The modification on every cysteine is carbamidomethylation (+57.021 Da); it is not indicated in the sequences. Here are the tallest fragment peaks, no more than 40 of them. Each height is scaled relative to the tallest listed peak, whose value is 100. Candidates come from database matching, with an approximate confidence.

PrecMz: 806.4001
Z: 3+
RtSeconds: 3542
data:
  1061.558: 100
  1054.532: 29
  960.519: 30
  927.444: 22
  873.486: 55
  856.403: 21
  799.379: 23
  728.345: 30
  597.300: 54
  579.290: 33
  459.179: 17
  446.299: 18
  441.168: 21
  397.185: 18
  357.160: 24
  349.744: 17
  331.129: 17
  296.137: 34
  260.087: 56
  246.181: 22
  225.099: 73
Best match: SHATTVMAGASGDAVTSPMQATVVK
Confidence: confident
Elemental formula: C100H169N29O36S2; Theoretical neutral mass: 2416.1726 Da; Mass error: +2.4 ppm; Cleavages seen: 13 of 24; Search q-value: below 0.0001; Precursor neutral mass: 2416.178 Da; Order not shown by the fragments: S1-H2, T5-V6, S11-V15, P18-A21, T22-V23, V24-K25
Peaks accounted for:
246.181  y2
446.299  y4
873.486  y8
960.519  y9
1061.558  y10
225.099  b2
296.137  b3
397.185  b4
597.300  b6
728.345  b7
799.379  b8
856.403  b9
927.444  b10
579.290  b6-H2O
260.087  SGD internal
331.129  ASGD internal
357.160  PMQ internal

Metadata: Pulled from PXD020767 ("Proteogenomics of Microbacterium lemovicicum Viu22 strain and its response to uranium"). Sample origin: Microbacterium sp. LEw-1055. The sample: strain: Viu22. The digestion used trypsin. The peptides were measured on Q Exactive HF.